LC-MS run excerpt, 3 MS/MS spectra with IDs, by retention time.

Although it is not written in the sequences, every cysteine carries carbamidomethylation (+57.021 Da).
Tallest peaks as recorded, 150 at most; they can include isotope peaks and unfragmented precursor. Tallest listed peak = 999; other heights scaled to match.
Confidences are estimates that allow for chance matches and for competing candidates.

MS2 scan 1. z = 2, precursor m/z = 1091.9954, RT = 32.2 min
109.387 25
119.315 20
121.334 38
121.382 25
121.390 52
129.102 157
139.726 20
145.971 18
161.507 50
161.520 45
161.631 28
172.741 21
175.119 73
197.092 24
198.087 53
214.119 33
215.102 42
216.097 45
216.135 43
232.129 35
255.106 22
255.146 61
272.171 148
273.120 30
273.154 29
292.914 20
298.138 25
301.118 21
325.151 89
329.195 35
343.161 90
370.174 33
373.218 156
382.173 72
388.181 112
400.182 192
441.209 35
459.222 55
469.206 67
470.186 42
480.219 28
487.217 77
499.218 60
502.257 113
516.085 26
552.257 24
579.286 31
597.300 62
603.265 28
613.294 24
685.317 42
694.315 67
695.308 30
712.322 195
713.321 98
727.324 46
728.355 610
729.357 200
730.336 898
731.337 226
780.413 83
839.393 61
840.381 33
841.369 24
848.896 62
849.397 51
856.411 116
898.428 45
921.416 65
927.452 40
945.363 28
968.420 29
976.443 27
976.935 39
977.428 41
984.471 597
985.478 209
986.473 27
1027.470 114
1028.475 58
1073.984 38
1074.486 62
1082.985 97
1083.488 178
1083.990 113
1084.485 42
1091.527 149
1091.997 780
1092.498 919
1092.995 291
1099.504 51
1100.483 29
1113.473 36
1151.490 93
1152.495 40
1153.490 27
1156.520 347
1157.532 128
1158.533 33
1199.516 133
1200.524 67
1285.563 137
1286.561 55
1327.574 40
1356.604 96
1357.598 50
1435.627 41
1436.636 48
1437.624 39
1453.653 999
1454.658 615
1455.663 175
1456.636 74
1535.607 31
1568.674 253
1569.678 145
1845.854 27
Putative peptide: (fo)-VSQGSKDPAEGDGAQPEETPR
Chance of being right: 85%
Next best: -
Modified residues: formylation on the N-terminus | Formula: C88H139N27O38 | Mass error: -0.5 ppm | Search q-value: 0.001 | Source protein: Neutral alpha-glucosidase AB (GANAB, Q14697) | Protein positions: 186-206 | Species: Homo sapiens
Ions assigned: 175.119 [y1] | 272.171 [y2] | 373.218 [y3] | 502.257 [y4] | 728.355 [y6] | 856.411 [y7] | 927.452 [y8] | 984.471 [y9] | 1099.504 [y10] | 1156.520 [y11] | 1285.563 [y12] | 1356.604 [y13] | 1453.653 [y14] | 727.324 [y14^2+] | 1568.674 [y15] | 848.896 [y16^2+] | 215.102 [b2] | 343.161 [b3] | 400.182 [b4] | 487.217 [b5] | 730.336 [b7] | 898.428 [b9] | 1027.470 [b10] | 1199.516 [b12] | 1327.574 [b14] | 841.369 [b17^2+] | 255.146 [y2-NH3] | 613.294 [y5-H2O] | 839.393 [y7-NH3] | 1435.627 [y14-H2O] | 1436.636 [y14-NH3] | 840.381 [y16-NH3^2+] | 976.443 [y19-NH3^2+] | 197.092 [b2-H2O] | 325.151 [b3-H2O] | 382.173 [b4-H2O] | 469.206 [b5-H2O] | 470.186 [b5-NH3] | 597.300 [b6-H2O] | 712.322 [b7-H2O] | 459.222 [a5] | 1082.985 [precursor-H2O^2+] | 1083.488 [precursor-NH3^2+] | 1091.997 [precursor^2+] | 198.087 [int SQ-H2O] | 216.097 [int SQ] | 216.135 [int SK] | 255.106 [int SQG-H2O] | 273.120 [int SQG] | 273.154 [int GSK] | 298.138 [int PAE] | 388.181 [int GSKD] | 713.321 [b7-H2O 13C] | 729.357 [y6 13C] | 731.337 [b7 13C] | 849.397 [y16^2+ 13C] | 985.478 [y9 13C] | 1028.475 [b10 13C] | 1083.990 [precursor-NH3^2+ 13C] | 1084.485 [precursor-NH3^2+ 13C2] | 1092.498 [precursor^2+ 13C] | 1092.995 [precursor^2+ 13C2] | 1157.532 [y11 13C] | 1158.533 [y11 13C2] | 1200.524 [b12 13C] | 1286.561 [y12 13C] | 1357.598 [y13 13C] | 1454.658 [y14 13C] | 1455.663 [y14 13C2] | 1569.678 [y15 13C]

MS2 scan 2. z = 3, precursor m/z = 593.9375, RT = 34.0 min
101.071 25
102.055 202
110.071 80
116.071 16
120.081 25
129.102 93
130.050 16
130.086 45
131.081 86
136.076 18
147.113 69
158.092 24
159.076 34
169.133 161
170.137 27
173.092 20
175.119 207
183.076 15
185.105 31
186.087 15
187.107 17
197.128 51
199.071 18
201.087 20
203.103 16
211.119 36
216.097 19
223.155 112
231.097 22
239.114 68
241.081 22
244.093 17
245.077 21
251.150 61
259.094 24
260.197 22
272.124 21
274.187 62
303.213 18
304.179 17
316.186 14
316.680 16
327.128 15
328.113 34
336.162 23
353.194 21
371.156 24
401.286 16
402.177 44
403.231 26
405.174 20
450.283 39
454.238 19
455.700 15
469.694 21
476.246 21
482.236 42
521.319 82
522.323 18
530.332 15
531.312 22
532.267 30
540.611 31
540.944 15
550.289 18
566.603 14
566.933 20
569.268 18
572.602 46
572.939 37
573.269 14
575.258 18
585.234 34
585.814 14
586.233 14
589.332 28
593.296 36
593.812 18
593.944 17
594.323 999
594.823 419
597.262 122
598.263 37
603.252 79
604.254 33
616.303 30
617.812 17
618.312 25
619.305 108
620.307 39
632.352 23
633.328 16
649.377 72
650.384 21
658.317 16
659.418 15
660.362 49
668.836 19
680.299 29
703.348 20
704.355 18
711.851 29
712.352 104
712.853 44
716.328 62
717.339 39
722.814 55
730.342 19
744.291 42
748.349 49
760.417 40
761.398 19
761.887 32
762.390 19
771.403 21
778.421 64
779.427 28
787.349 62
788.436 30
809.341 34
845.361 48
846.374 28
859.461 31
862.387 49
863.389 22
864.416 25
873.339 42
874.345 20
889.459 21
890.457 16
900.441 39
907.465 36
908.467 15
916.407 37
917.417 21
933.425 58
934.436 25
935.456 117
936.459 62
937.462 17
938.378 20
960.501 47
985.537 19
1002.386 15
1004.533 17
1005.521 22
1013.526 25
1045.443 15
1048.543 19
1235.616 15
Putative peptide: (fo)-RPAEDM(ox)EEEQAFKR
Chance of being right: 90%
Next best: -
Modified residues: formylation on the N-terminus and oxidation on M6 | Formula: C73H114N22O28S | Mass error: +0.7 ppm | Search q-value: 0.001 | Source protein: Heterogeneous nuclear ribonucleoprotein K (HNRNPK, P61978) | Protein positions: 22-35 | Species: Homo sapiens
Ions assigned: 175.119 [y1] | 303.213 [y2] | 450.283 [y3] | 521.319 [y4] | 649.377 [y5] | 778.421 [y6] | 907.465 [y7] | 454.238 [y7^2+] | 185.105 [b1] | 353.194 [b3] | 482.236 [b4] | 597.262 [b5] | 744.291 [b6] | 873.339 [b7] | 1002.386 [b8] | 158.092 [y1-NH3] | 632.352 [y5-NH3] | 316.680 [y5-NH3^2+] | 760.417 [y6-H2O] | 761.398 [y6-NH3] | 889.459 [y7-H2O] | 336.162 [b3-NH3] | 680.299 [b6-CH4SO] | 809.341 [b7-CH4SO] | 569.268 [a5] | 572.602 [precursor-CH4SO^3+] | 101.071 [immonium Q] | 102.055 [immonium E] | 120.081 [immonium F] | 522.323 [y4 13C] | 572.939 [precursor-CH4SO^3+ 13C] | 573.269 [precursor-CH4SO^3+ 13C2] | 598.263 [b5 13C] | 650.384 [y5 13C] | 779.427 [y6 13C] | 874.345 [b7 13C] | 890.457 [y7-H2O 13C] | 908.467 [y7 13C]

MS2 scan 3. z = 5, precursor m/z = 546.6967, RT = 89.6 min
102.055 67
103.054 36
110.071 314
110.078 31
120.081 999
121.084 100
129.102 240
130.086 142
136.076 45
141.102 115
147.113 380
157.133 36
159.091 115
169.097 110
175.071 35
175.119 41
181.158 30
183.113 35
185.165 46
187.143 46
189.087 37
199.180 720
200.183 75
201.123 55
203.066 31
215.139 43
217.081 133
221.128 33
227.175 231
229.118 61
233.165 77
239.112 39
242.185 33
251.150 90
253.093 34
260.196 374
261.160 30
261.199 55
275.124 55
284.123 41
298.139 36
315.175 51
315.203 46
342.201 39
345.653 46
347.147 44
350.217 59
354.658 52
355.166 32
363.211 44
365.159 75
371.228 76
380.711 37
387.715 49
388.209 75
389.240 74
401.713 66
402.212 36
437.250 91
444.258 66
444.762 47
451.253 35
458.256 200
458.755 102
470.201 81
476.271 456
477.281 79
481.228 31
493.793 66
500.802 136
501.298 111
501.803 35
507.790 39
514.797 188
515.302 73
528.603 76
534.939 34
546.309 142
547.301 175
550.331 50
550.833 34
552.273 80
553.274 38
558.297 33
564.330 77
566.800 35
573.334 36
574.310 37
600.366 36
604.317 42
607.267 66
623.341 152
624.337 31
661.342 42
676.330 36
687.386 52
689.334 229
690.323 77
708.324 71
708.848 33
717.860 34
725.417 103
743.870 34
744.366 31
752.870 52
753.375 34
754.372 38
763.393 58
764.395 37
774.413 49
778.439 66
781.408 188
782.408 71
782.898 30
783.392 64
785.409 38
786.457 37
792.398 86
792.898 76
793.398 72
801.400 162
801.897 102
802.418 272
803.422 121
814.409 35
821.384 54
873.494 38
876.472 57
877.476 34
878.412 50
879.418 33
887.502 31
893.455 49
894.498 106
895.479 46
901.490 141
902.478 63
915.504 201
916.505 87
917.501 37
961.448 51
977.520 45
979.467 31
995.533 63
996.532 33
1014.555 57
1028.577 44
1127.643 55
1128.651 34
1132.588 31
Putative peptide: ILDSVLHHLVPAWDHTLGTFSEIK isolated at M+1
Chance of being right: 99%
Next best: -
Modified residues: none | Formula: C127H194N32O35 | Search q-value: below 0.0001 | Source protein: E3 ubiquitin-protein ligase HECTD3 (HECTD3, Q5T447) | Protein positions: 417-440 | Species: Homo sapiens
Ions assigned: 147.113 [y1] | 260.196 [y2] | 389.240 [y3] | 476.271 [y4] | 623.341 [y5] | 781.408 [y7] | 894.498 [y8] | 995.533 [y9] | 1132.588 [y10] | 566.800 [y10^2+] | 752.870 [y13^2+] | 801.400 [y14^2+] | 227.175 [b2] | 342.201 [b3] | 778.439 [b7] | 915.504 [b8] | 458.256 [b8^2+] | 1028.577 [b9] | 514.797 [b9^2+] | 1127.643 [b10] | 564.330 [b10^2+] | 129.102 [y1-H2O] | 130.086 [y1-NH3] | 242.185 [y2-H2O] | 371.228 [y3-H2O] | 763.393 [y7-H2O] | 876.472 [y8-H2O] | 977.520 [y9-H2O] | 708.848 [y12-NH3^2+] | 743.870 [y13-H2O^2+] | 792.398 [y14-H2O^2+] | 199.180 [a2] | 887.502 [a8] | 141.102 [int PA-CO] | 169.097 [int PA] | 175.071 [int DS-CO] | 187.143 [int TL-CO] | 189.087 [int SE-CO] | 201.123 [int LD-CO] | 203.066 [int DS] | 215.139 [int TL] | 217.081 [int SE] | 229.118 [int LD] | 239.112 [int HT] | 251.150 [int LH] | 253.093 [int DH] | 275.124 [int HH] | 350.217 [int VLH] | 388.209 [int LHH] | 437.250 [int SVLH] | 470.201 [int PAWD] | 102.055 [immonium E] | 110.071 [immonium H] | 120.081 [immonium F] | 159.091 [immonium W] | 121.084 [immonium F 13C] | 200.183 [a2 13C] | 261.199 [y2 13C] | 458.755 [b8^2+ 13C] | 515.302 [b9^2+ 13C] | 744.366 [y13-H2O^2+ 13C] | 753.375 [y13^2+ 13C] | 764.395 [y7-H2O 13C] | 782.408 [y7 13C] | 792.898 [y14-H2O^2+ 13C] | 793.398 [y14-H2O^2+ 13C2] | 801.897 [y14^2+ 13C] | 877.476 [y8-H2O 13C] | 916.505 [b8 13C] | 917.501 [b8 13C2] | 996.532 [y9 13C] | 1128.651 [b10 13C]

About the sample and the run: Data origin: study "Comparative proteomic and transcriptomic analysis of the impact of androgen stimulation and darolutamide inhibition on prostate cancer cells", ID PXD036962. Material from Homo sapiens was analysed. Conditions of this sample: strain: VCaP; material: prostate cancer cell line. Proteolysis was carried out with trypsin. The fragmentation method was HCD, and the measurements were made on Q Exactive Plus.